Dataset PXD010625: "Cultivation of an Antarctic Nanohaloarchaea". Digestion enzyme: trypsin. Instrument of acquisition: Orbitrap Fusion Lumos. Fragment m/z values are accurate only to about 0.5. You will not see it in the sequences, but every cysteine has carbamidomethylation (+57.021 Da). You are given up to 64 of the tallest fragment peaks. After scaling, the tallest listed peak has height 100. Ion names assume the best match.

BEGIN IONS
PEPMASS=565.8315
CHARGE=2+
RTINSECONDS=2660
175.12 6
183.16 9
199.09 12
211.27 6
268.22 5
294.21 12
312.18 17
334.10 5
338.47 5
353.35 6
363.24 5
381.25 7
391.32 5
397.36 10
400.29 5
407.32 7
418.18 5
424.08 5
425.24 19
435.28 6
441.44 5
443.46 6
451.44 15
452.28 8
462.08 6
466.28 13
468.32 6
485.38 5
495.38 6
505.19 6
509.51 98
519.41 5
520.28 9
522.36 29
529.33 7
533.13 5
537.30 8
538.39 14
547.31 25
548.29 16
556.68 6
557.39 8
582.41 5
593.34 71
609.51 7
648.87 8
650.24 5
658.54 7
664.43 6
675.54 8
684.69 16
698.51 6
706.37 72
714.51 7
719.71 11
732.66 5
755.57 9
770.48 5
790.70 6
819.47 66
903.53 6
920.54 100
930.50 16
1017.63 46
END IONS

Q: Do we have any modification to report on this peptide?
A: Nope.

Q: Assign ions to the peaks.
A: 175.12 y1, 522.36 y4, 593.34 y5, 706.37 y6, 819.47 y7, 920.54 y8, 1017.63 y9, 509.51 y9^2+, 211.27 b2, 312.18 b3, 425.24 b4, 538.39 b5, 609.51 b6, 505.19 y4-17, 903.53 y8-17, 294.21 b3-18, 407.32 b4-18, 520.28 b5-18, 183.16 a2, 397.36 a4

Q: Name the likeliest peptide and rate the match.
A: IPTLLAAFER
Chance of being right: 0.99
Could also be: nothing close

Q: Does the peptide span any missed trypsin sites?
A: No missed cleavages.

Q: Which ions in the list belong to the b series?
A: b2, b3, b4, b5 and b6.

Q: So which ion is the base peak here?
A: m/z 920.54 is labelled y8, which refers to the last 8 residues (TLLAAFER), charge 1+.